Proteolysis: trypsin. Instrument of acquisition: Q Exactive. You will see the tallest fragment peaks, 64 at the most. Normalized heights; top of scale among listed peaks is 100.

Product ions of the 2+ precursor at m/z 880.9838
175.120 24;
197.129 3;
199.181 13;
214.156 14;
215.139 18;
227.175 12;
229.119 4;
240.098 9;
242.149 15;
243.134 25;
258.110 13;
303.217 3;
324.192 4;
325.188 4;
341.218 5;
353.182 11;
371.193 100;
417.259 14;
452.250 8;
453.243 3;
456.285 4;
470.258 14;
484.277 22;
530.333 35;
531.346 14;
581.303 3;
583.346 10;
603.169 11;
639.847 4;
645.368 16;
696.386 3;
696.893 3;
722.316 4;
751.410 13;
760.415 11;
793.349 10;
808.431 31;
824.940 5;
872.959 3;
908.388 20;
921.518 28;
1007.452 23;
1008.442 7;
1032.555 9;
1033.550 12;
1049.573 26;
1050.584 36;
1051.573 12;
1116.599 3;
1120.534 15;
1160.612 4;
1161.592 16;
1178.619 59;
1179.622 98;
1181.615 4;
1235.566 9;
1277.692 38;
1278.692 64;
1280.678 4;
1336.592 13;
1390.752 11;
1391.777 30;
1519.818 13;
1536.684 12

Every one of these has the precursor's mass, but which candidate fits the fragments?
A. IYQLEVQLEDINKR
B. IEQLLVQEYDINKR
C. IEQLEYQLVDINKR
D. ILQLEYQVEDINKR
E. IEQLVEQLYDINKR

The peptide is IEQLVEQLYDINKR (E). The b and y ions that match come to 6 for A, 12 for B, 11 for C, 8 for D and 15 for E.

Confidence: high
Peak identities: 175.120 y1; 214.156 int QL-CO; 215.139 a2; 229.119 int VE; 240.098 int EQ-H2O; 242.149 int QL; 243.134 b2; 258.110 int EQ; 303.217 y2; 341.218 int QLV; 353.182 b3-H2O; 371.193 b3; 417.259 y3; 452.250 y7-H2O(2+); 456.285 a4; 470.258 int EQLV; 484.277 b4; 581.303 y9-NH3(2+); 583.346 b5; 645.368 y5; 751.410 y12-NH3(2+); 808.431 y6; 921.518 y7; 1032.555 y8-NH3; 1049.573 y8; 1116.599 b9; 1160.612 y9-H2O; 1161.592 y9-NH3; 1178.619 y9; 1277.692 y10; 1390.752 y11